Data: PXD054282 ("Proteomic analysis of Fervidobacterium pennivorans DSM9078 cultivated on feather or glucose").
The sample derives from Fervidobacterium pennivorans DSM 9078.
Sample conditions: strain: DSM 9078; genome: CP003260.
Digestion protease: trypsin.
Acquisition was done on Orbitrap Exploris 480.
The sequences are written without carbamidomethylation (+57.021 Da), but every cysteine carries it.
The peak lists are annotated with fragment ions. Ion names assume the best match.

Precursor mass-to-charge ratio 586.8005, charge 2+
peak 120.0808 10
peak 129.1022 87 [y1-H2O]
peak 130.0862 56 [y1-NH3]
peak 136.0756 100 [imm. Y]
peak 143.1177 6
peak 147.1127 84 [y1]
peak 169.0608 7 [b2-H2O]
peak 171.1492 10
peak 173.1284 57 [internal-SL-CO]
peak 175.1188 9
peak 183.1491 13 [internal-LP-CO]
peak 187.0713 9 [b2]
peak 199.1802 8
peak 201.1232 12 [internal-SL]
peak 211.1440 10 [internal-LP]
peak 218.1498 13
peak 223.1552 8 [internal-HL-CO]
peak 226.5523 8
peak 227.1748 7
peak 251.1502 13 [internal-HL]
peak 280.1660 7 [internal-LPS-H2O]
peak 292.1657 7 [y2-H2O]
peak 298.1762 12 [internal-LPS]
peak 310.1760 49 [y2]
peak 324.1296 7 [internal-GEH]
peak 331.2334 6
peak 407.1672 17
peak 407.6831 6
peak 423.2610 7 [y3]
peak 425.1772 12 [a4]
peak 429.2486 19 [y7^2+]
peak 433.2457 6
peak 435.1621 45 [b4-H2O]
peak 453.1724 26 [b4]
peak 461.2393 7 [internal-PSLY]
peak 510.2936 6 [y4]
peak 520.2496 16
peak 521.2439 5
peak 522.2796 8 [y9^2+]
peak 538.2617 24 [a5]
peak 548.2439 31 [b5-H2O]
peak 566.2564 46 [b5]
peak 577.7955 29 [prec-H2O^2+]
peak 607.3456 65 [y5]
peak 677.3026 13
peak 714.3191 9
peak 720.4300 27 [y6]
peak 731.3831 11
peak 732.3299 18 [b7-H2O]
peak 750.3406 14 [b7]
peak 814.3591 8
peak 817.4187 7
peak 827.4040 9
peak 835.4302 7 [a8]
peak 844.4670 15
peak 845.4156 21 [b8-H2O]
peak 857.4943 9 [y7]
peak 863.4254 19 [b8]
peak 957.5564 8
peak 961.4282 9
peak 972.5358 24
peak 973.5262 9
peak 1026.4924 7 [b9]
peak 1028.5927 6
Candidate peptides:
#1 EGEHLPSLYK, 99%
Modified residues: none | Molecular formula: C53H81N13O17 | Theoretical neutral mass: 1171.5873 Da | Precursor error: -0.8 ppm | Bond coverage: 9 of 9 | Source protein: Transcriptional regulator with HTH domain and aminotransferase domain (Ferpe_0343, H9UAE1) | Protein's organism: Fervidobacterium pennivorans | Termini: one end was not made by the enzyme